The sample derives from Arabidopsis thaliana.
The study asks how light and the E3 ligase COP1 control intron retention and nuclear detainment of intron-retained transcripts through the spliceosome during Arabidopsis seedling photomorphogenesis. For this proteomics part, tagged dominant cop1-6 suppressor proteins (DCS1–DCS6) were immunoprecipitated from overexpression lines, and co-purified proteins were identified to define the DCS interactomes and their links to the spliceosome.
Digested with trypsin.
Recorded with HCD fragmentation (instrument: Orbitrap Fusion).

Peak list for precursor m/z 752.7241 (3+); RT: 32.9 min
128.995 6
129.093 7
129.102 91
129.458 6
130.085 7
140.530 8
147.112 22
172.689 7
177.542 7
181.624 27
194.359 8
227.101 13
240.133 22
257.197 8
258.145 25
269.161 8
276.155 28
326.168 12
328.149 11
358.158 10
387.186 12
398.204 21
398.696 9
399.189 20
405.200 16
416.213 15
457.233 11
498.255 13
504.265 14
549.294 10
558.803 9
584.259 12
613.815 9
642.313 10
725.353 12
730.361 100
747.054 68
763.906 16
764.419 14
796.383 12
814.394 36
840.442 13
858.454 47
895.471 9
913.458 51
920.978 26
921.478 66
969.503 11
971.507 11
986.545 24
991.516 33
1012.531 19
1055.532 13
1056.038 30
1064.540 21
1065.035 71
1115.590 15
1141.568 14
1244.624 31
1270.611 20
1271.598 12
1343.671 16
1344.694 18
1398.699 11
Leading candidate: KGETPETAVVEEKKPEVEEK
ID confidence: near certain, 99%
Error: -1.2 ppm; Bond coverage: 15 of 19; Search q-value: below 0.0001; Taxon: Arabidopsis thaliana; Precursor neutral mass: 2255.150 Da; Order not fixed by the main ion series: G2-E3, P5-E6, T7-A8, P15-E16
Peak identities: 129.102 (y1-H2O+) | 130.085 (y1-NH3+) | 147.112 (y1+) | 227.101 (internal PE) | 257.197 (internal KK) | 258.145 (y2-H2O+) | 276.155 (y2+) | 326.168 (internal PEV) | 328.149 (internal ETP) | 358.158 (internal VEE) | 387.186 (y3-H2O+) | 398.204 (b4-H2O+) | 398.696 (b8-H2O++) | 399.189 (b4-NH3+) | 405.200 (y3+) | 416.213 (b4+) | 457.233 (b9++) | 498.255 (b10-NH3++) | 504.265 (y4+) | 549.294 (y9-H2O++) | 613.815 (y10-H2O++) | 642.313 (b6+) | 725.353 (b7-H2O+) | 730.361 (y6+) | 747.054 (prec-NH3+++) | 763.906 (b14++) | 796.383 (b8-H2O+) | 814.394 (b8+) | 840.442 (y7-H2O+) | 858.454 (y7+) | 913.458 (b9+) | 920.978 (y16++) | 971.507 (y17++) | 986.545 (y8+) | 1012.531 (b10+) | 1055.532 (b19++) | 1056.038 (y19-NH3++) | 1064.540 (y19++) | 1115.590 (y9+) | 1141.568 (b11+) | 1244.624 (y10+) | 1270.611 (b12+) | 1398.699 (b13+)